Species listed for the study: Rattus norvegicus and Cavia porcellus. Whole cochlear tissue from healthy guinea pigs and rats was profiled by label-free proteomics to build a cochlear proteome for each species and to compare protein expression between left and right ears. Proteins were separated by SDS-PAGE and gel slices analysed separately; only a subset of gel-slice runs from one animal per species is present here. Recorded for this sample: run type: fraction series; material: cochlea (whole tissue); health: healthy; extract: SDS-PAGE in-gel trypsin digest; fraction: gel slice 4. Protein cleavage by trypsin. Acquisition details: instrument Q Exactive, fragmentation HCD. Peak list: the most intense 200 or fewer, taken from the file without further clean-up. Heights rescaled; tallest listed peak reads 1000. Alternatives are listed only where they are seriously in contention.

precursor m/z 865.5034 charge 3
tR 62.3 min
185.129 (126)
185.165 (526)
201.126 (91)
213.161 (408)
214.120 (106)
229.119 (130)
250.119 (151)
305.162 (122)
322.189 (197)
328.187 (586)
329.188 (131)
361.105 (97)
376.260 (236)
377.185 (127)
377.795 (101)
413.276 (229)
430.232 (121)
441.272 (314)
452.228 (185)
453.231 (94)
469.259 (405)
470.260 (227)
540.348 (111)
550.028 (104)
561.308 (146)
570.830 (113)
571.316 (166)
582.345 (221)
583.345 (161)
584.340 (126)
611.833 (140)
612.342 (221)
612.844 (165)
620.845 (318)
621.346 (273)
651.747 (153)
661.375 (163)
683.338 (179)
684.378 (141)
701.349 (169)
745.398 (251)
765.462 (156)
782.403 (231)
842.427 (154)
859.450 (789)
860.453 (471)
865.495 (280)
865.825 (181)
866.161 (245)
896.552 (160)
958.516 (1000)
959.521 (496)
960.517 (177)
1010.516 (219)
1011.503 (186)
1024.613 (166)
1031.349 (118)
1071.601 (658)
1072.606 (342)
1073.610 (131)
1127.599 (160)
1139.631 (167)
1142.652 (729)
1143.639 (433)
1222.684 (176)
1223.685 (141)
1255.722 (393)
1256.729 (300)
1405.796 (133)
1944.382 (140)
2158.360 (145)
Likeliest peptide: IVDLVKDLGADTVLALVNYIFFR (secure, 99%)
Explained intensity: 80%
Bonds covered: 17 of 22
From protein: Serine proteinase inhibitor A3K (SERPINA3K, P22323)
Position in protein: 185-207
Species: Cavia porcellus
Annotated peaks: 958.516 y7, 859.450 y6, 1142.652 y9, 1071.601 y8, 328.187 b3, 185.165 a2, 959.521 y7 13C, 860.453 y6 13C, 213.161 b2, 469.259 y3, 1255.722 y10, 1072.606 y8 13C, 620.845 b12²⁺, 441.272 b4, 1256.729 y10 13C, 865.495 precursor³⁺, 621.346 b12²⁺ 13C, 745.398 y5, 866.161 precursor³⁺ 13C2, 413.276 a4, 470.260 y3 13C, 612.342 b12-NH3²⁺, 582.345 y4, 322.189 y2, 452.228 y3-NH3, 865.825 precursor³⁺ 13C, 960.517 y7 13C2, 1222.684 b12-H2O, 1139.631 b11, 1024.613 b10, 612.844 b12-NH3²⁺ 13C, 661.375 b13-H2O²⁺, 583.345 y4 13C, 896.552 b8, 765.462 b7-H2O, 842.427 y6-NH3, 561.308 b11-H2O²⁺, 1223.685 b12-H2O 13C, 611.833 b12-H2O²⁺, 1073.610 y8 13C2, 329.188 b3 13C, 229.119 internal DL, 377.185 internal VNY, 185.129 internal LA, 305.162 y2-NH3, 430.232 y6²⁺, 540.348 b5, 214.120 internal VN, 453.231 y3-NH3 13C, 201.126 internal TV